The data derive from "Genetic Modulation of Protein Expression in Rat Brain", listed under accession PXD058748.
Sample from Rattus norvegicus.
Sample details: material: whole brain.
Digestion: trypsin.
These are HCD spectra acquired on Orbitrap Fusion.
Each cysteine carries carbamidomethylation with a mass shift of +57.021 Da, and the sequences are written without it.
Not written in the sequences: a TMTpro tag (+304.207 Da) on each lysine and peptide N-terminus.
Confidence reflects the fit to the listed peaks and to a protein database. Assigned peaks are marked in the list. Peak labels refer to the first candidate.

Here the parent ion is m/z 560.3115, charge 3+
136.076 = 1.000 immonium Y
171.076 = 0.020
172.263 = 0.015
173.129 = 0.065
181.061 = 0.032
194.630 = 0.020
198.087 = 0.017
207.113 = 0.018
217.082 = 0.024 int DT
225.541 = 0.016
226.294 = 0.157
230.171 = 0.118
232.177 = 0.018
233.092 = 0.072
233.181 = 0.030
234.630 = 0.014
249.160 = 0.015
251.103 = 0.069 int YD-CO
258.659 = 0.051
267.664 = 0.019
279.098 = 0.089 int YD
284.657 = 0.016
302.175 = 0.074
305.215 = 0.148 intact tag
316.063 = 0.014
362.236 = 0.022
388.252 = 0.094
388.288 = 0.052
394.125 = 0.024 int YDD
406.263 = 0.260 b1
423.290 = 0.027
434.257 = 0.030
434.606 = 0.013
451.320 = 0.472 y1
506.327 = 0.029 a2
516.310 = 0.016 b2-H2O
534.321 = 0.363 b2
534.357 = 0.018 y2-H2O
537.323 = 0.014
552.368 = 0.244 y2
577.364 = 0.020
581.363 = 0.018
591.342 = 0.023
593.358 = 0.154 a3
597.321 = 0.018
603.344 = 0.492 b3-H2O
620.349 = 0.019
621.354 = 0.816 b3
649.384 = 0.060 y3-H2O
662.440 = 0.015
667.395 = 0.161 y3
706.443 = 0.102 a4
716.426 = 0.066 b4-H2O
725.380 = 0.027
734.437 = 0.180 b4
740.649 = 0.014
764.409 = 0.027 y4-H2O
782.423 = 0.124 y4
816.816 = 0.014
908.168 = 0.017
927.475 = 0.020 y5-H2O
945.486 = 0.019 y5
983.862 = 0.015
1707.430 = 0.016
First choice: TQSIYDDTK - 99%
Mods: only the fixed ones | Theoretical neutral mass: 1677.9071 Da | Matched intensity: 80% | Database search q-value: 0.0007 | Neutral mass: 1677.913 Da